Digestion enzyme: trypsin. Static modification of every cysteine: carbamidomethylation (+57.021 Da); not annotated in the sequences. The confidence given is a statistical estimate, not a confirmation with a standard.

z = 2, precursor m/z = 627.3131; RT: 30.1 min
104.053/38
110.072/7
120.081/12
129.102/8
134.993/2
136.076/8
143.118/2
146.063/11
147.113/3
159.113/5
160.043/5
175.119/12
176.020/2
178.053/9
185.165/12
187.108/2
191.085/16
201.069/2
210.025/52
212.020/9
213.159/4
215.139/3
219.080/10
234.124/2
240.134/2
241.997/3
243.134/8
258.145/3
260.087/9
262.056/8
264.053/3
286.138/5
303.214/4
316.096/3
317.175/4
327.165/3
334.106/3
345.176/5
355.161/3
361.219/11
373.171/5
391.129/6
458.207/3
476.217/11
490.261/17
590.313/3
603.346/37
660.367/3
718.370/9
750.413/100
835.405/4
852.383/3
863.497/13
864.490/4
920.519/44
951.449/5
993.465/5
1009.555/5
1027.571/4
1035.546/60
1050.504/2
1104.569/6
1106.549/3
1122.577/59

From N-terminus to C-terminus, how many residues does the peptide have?
11 residues.

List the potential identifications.
MSDGLFLESVR
Confidence: 99%

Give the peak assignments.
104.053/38 immonium M
110.072/7 none
120.081/12 immonium F
129.102/8 none
134.993/2 none
136.076/8 none
143.118/2 none
146.063/11 none
147.113/3 none
159.113/5 internal-SV-CO
160.043/5 none
175.119/12 y1
176.020/2 none
178.053/9 none
185.165/12 none
187.108/2 internal-SV
191.085/16 a2
201.069/2 b2-H2O
210.025/52 none
212.020/9 none
213.159/4 none
215.139/3 internal-LE-CO
219.080/10 b2
234.124/2 none
240.134/2 none
241.997/3 none
243.134/8 internal-LE
258.145/3 none
260.087/9 internal-SDG
262.056/8 none
264.053/3 none
286.138/5 internal-DGL
303.214/4 none
316.096/3 b3-H2O
317.175/4 none
327.165/3 none
334.106/3 b3
345.176/5 none
355.161/3 none
361.219/11 y3
373.171/5 internal-SDGL
391.129/6 b4
458.207/3 none
476.217/11 none
490.261/17 y4
590.313/3 none
603.346/37 y5
660.367/3 none
718.370/9 none
750.413/100 y6
835.405/4 none
852.383/3 none
863.497/13 y7
864.490/4 none
920.519/44 y8
951.449/5 none
993.465/5 none
1009.555/5 none
1027.571/4 none
1035.546/60 y9
1050.504/2 none
1104.569/6 y10-H2O
1106.549/3 none
1122.577/59 y10

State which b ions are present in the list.
b2, b3 and b4.

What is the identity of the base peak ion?
Peak m/z 750.413 -> y6: the last 6 residues (FLESVR), charge 1+.

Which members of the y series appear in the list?
y1, y3, y4, y5, y6, y7, y8, y9 and y10.